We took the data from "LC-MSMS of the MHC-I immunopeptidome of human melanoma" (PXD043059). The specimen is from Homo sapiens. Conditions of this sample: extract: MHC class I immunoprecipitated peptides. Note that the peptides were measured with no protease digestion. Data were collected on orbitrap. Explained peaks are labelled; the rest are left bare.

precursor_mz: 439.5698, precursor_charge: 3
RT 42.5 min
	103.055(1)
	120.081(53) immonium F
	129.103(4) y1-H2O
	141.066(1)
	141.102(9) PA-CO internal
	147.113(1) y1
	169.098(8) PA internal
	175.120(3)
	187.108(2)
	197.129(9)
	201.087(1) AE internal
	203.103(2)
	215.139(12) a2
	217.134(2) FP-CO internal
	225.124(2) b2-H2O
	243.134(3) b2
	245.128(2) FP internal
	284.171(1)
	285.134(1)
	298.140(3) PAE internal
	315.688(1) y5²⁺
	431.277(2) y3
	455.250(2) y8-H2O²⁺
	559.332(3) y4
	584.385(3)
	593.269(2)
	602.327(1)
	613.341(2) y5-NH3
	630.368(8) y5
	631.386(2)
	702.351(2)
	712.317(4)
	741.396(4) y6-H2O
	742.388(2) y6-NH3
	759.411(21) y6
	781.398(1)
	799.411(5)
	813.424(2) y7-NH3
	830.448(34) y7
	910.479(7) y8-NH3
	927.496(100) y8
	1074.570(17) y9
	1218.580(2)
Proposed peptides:
- ELFPAEAQRQK [0.99]
Molecular formula: C58H93N17O18 | Error: -0.7 ppm | Intensity explained: 88% | Source protein: Cytidine and dCMP deaminase domain-containing protein 1 (CDADC1, Q9BWV3) | Taxon: Homo sapiens